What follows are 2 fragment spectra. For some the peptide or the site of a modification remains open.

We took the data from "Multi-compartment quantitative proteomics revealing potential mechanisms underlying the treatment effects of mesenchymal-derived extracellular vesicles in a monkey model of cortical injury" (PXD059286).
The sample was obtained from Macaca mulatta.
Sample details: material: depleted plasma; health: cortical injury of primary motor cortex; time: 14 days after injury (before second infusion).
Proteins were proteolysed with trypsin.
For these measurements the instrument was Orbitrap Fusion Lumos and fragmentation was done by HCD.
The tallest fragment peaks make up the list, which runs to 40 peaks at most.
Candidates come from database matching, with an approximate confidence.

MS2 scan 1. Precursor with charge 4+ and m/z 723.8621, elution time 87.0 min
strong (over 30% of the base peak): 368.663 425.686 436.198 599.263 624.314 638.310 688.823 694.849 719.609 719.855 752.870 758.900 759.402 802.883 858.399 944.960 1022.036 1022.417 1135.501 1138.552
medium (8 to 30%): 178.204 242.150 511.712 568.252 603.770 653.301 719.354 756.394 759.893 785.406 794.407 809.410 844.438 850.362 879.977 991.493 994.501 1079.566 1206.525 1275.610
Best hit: SSTSPDRIFFHLKAVALGDGGHYTC[Carbamidomethyl]R
Conf.: 75%
Annotated peaks:
242.150  internal AVA
368.663  y5 2+
425.686  y7 2+
436.198  y3
511.712  y9 2+
568.252  y10 2+
599.263  y4
603.770  y11 2+
638.310  b11 2+
653.301  y12 2+
688.823  y13 2+
694.849  b12 2+
719.354  p-H2O 4+
719.609  p-NH3 4+
719.855  p-NH3 4+ 13C
752.870  y14 2+
758.900  b13 2+
759.402  b13 2+ 13C
785.406  b14-H2O 2+
809.410  y15 2+
850.362  y7
991.493  b9
1022.036  b19 2+
1022.417  y9
1135.501  y10
1138.552  b10
1206.525  y11
1275.610  b11

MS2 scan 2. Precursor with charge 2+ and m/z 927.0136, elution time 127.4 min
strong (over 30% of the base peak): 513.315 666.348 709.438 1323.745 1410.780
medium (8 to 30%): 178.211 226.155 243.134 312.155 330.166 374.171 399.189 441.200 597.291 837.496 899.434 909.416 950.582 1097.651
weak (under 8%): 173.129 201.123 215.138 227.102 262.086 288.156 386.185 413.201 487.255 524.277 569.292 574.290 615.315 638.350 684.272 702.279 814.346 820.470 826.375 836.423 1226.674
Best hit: LESLSPEFLQPVPQLR
Conf.: 75%
Annotated peaks:
173.129  internal SL-CO
201.123  internal SL
215.138  a2
227.102  internal PE
243.134  b2
288.156  internal SLS
312.155  b3-H2O
330.166  b3
374.171  internal PEF
487.255  internal PEFL
513.315  y4
615.315  internal PEFLQ
709.438  y6
820.470  y7-NH3
837.496  y7
950.582  y8
1097.651  y9
1323.745  y11
1410.780  y12